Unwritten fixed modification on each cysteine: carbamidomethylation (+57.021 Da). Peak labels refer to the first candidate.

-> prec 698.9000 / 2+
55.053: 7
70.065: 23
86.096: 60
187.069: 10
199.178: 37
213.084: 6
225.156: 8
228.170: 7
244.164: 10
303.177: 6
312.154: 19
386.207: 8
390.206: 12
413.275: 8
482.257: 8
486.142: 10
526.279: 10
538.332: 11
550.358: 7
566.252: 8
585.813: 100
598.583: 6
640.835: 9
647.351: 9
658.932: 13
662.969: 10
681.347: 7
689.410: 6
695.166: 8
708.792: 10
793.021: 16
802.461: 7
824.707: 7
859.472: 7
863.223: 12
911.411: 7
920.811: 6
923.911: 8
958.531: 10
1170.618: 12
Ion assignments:
m/z 70.065: P immonium
m/z 86.096: L/I immonium
m/z 199.178: a(2)
m/z 213.084: int. PD
m/z 303.177: y(2)
m/z 312.154: int. PDV
m/z 390.206: y(3)
m/z 482.257: int. PDVGL
m/z 538.332: b(5)
m/z 585.813: y(10)^2
m/z 802.461: y(6)
m/z 859.472: y(7)
m/z 958.531: y(8)
m/z 1170.618: y(10)
Best match: LLPDVGLWLSQR
How sure: 0.99
Theoretical neutral mass: 1395.7874 Da; Error: -1.4 ppm; Matched intensity: 58%; Cleavages seen: 6 of 11; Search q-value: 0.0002; Stretches of unproven order: P3-D4, L7-L9, Q11-R12

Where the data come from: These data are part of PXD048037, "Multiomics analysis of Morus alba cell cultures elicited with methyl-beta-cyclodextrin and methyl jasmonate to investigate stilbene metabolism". In terms of species, the sample is from Morus alba. Experimental condition: material: suspension culture cells; extract: total protein, phenol extraction, tryptic digest; time: 72 h. The peptides come from proteins digested with trypsin. Instrument: 6550 iFunnel Q-TOF LC/MS, CID.